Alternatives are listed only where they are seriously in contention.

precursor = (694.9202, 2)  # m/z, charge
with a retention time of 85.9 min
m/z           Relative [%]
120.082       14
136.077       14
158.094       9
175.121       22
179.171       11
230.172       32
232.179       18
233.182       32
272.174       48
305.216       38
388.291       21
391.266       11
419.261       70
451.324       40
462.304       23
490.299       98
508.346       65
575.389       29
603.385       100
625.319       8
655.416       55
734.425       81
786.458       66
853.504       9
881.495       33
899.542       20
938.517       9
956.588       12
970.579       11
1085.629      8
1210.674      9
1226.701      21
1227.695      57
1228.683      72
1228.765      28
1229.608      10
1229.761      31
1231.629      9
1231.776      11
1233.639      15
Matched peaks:
120.082	F immonium
305.216	intact tag
391.266	a(1)
419.261	b(1)
451.324	y(1)
462.304	a(2)
490.299	b(2)
508.346	y(2)
575.389	a(3)
603.385	b(3)
655.416	y(3)
734.425	b(4)
786.458	y(4)
853.504	a(5)
881.495	b(5)
899.542	y(5)
938.517	b(6)
970.579	y(6)
Interpretation: (tmtpro)-NAIMFGK(tmtpro)
Match probability: 99%
Chemical formula: C51[13C]14H107N11[15N]4O15S | Theoretical neutral mass: 1387.8143 Da | Precursor error: +8.3 ppm | Intensity explained: 61% | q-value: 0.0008 | Source protein: FACT complex subunit (Supt16, G3X956)

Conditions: Sample origin: Mus musculus. Conditions of this sample: run type: fraction series; material: neocortex; fraction: basic pH fraction 30. Peptides were generated by digestion with trypsin. Spectra from Orbitrap Exploris 480, fragmentation method HCD.